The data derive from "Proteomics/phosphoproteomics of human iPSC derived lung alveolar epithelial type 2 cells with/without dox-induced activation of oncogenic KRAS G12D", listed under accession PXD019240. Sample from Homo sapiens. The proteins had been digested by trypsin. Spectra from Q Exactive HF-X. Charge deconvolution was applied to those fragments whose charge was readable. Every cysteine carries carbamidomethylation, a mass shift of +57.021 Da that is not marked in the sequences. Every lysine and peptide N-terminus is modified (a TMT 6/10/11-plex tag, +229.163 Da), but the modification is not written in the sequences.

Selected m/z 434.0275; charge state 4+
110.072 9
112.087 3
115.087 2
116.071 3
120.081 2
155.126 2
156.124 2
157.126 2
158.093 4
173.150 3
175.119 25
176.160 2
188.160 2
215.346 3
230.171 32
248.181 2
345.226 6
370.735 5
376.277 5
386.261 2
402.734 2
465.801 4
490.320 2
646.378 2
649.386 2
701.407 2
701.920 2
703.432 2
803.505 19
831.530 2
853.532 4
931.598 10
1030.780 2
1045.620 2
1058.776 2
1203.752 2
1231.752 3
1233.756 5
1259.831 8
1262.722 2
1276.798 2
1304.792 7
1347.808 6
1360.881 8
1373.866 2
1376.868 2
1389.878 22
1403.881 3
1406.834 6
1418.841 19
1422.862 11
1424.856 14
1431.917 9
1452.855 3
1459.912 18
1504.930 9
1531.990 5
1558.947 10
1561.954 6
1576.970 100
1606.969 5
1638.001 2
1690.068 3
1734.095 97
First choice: TKDVKEAVR
Estimated confidence: firm
Other possibilities: none close
Elemental formula: C68[13C]12H140N17[15N]3O21; Calculated mass: 1732.0816 Da; Precursor error: -0.4 ppm; Protein match: Condensin complex subunit 3 (NCAPG, Q9BPX3); Location: 217-225; Taxon: Homo sapiens; Measured neutral mass: 1732.081 Da; Residues whose order the peaks leave open: T1-K2
Peak assignments: 175.119 -> y1 | 345.226 -> y3 | 831.530 -> y5 | 465.801 -> y6 2+ | 1045.620 -> y7 | 803.505 -> b3 | 1259.831 -> b5 | 1459.912 -> b7 | 158.093 -> y1-NH3 | 1431.917 -> a7 | 112.087 -> imm. R-NH3 | 230.171 -> tag ion